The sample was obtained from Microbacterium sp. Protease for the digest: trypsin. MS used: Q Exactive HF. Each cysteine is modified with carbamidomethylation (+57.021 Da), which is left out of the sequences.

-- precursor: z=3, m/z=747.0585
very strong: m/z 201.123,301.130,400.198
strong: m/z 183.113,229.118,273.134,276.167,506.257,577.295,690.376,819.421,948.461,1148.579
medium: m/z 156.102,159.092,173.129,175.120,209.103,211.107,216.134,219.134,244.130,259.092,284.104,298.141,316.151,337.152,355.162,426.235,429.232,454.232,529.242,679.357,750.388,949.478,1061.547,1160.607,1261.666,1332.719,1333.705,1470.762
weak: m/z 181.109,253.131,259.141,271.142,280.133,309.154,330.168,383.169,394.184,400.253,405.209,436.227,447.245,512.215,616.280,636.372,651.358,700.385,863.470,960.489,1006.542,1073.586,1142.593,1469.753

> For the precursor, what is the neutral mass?
First m/z − 1.00728, then × 3: 2238.154 Da.

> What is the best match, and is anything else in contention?
1. EVSGVLNAHALSIEELATETR - 99%

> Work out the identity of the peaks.
175.120  y1
181.109  AH-CO internal
201.123  a2
209.103  AH internal
211.107  b2-H2O
229.118  b2
244.130  VSG internal
259.092  EE internal
259.141  y2-NH3
276.167  y2
298.141  b3-H2O
316.151  b3
330.168  SIE internal
355.162  b4-H2O
394.184  NAHA internal
405.209  y3
436.227  LNAH internal
454.232  b9^2
506.257  y4
577.295  y5
690.376  y6
819.421  y7
948.461  y8
960.489  b10-H2O
1061.547  y9
1148.579  y10
1160.607  b12-H2O
1261.666  y11
1469.753  y13

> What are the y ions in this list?
y1, y2, y3, y4, y5, y6, y7, y8, y9, y10, y11 and y13.

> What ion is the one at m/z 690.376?
The ion observed at m/z 690.376 is y6. It represents the last 6 residues (LATETR), charge 1+.

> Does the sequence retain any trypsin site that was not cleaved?
It has none.